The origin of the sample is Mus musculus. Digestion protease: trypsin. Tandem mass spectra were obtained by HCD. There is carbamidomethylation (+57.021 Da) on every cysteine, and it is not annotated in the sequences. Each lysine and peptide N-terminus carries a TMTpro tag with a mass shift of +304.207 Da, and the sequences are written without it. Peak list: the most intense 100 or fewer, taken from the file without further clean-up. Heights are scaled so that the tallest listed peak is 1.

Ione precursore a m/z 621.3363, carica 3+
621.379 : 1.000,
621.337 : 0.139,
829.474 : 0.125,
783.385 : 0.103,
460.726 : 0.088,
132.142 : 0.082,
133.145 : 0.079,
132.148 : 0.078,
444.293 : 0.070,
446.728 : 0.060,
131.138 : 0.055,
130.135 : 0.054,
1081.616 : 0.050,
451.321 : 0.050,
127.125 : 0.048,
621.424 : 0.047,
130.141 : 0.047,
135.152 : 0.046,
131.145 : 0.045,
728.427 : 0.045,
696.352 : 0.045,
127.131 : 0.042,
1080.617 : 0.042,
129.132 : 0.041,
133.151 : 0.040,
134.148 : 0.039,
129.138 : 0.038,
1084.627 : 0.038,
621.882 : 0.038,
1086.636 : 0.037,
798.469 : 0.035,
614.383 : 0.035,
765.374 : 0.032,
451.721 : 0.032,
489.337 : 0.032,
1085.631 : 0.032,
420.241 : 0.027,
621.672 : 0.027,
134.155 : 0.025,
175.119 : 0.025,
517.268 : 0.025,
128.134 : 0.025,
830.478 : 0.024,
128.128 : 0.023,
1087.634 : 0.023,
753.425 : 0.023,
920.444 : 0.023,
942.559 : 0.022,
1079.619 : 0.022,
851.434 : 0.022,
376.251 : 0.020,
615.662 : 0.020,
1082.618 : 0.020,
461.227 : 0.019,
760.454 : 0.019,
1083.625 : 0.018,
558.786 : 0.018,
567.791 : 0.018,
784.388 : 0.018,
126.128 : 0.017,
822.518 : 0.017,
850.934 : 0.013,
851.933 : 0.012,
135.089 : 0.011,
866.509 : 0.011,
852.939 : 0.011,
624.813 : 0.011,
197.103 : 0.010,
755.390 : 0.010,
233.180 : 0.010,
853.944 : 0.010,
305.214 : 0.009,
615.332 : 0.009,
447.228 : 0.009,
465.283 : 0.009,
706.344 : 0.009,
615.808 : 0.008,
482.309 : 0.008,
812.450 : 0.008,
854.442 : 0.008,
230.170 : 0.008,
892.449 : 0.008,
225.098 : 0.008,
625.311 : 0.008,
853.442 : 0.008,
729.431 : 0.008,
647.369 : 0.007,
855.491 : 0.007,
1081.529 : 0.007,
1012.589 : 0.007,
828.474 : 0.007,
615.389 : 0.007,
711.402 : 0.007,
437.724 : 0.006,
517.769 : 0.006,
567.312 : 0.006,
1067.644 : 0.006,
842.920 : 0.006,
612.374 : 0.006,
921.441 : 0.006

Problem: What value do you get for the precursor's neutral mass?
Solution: 1860.987 Da, i.e. (m/z − 1.00728) × 3.

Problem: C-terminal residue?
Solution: K = lysine.

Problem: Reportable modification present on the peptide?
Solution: No modification to report.

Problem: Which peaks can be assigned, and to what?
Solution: 451.321 = y1 +K, 614.383 = y2 +Y, 728.427 = y3 +N, 829.474 = y4 +T, 942.559 = y5 +I, 1079.619 = y6 +H, 420.241 = b1 +D, 567.312 = b2 +F, 696.352 = b3 +E, 783.385 = b4 +S, 920.444 = b5 +H, 460.726 = b5(2+), 517.268 = b6(2+) +I, 567.791 = b7(2+) +T, 624.813 = b8(2+) +N, 706.344 = b9(2+) +Y, 711.402 = y3-NH3, 812.450 = y4-NH3, 765.374 = b4-H2O, 451.721 = b5-H2O(2+), 558.786 = b7-H2O(2+), 615.808 = b8-H2O(2+), 755.390 = a4, 892.449 = a5, 615.332 = precursor-H2O(3+), 615.662 = precursor-NH3(3+), 621.337 = precursor(3+), 197.103 = SH-CO internal, 225.098 = SH internal, 305.214 = cleaved tag, 126.128 = reporter ion, 127.125 = reporter ion, 127.131 = reporter ion, 128.128 = reporter ion, 128.134 = reporter ion, 129.132 = reporter ion, 129.138 = reporter ion, 130.135 = reporter ion, 130.141 = reporter ion, 131.138 = reporter ion, 131.145 = reporter ion, 132.142 = reporter ion, 132.148 = reporter ion, 133.145 = reporter ion, 133.151 = reporter ion, 134.148 = reporter ion, 134.155 = reporter ion, 135.152 = reporter ion, 461.227 = b5(2+) iso1, 517.769 = b6(2+) iso1, 615.389 = y2 iso1, 621.672 = precursor(3+) iso1, 625.311 = b8(2+) iso1, 729.431 = y3 iso1, 784.388 = b4 iso1, 830.478 = y4 iso1, 921.441 = b5 iso1

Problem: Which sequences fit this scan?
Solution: DFESHITNYK (0.99)

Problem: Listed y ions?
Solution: y1, y2, y3, y4, y5 and y6.

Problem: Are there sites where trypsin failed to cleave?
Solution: Count: 0.

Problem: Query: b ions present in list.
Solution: b1, b2, b3, b4, b5, b6, b7, b8 and b9.